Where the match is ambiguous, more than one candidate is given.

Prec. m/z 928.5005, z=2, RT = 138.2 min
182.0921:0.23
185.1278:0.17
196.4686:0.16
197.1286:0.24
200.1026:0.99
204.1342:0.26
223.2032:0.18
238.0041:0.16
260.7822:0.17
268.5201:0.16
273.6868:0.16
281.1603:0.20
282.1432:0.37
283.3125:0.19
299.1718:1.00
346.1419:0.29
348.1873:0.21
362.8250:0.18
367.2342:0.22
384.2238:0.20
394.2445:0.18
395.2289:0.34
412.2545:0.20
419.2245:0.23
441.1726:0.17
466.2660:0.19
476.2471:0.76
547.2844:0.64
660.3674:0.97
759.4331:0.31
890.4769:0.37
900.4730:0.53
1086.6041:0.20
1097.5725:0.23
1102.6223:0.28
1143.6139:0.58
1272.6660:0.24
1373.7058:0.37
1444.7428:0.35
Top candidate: QAVLATEGPVMVLAGAGSGK (0.99)
Modified residues: none
Precursor error: -0.5 ppm
Explained intensity: 76%
Protein's organism: Chlorobaculum tepidum
Neutral mass: 1854.986 Da
Order not shown by the fragments: Q1-A2, P9-V10, G17-S18, G19-K20
Identified fragments: y2 = 204.1342, y4 = 348.1873, y5 = 419.2245, y6 = 476.2471, y7 = 547.2844, y8 = 660.3674, y9 = 759.4331, y10 = 890.4769, y12 = 1086.6041, y13 = 1143.6139, y14 = 1272.6660, y15 = 1373.7058, y16 = 1444.7428, b2 = 200.1026, b3 = 299.1718, b4 = 412.2545, b11 = 1097.5725, b2-H2O = 182.0921, b3-H2O = 281.1603, b3-NH3 = 282.1432, b4-H2O = 394.2445, b4-NH3 = 395.2289, b5-NH3 = 466.2660, int. LA = 185.1278, int. PV = 197.1286

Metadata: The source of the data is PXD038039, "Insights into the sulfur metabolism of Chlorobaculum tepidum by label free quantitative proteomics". Derived from Chlorobaculum tepidum TLS. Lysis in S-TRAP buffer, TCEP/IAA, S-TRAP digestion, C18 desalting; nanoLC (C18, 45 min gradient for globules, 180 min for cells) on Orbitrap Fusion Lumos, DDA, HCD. The sample: material: whole cell lysate; time: 20 hours post incubation. Digestion: trypsin. The technique used to fragment the peptides was HCD.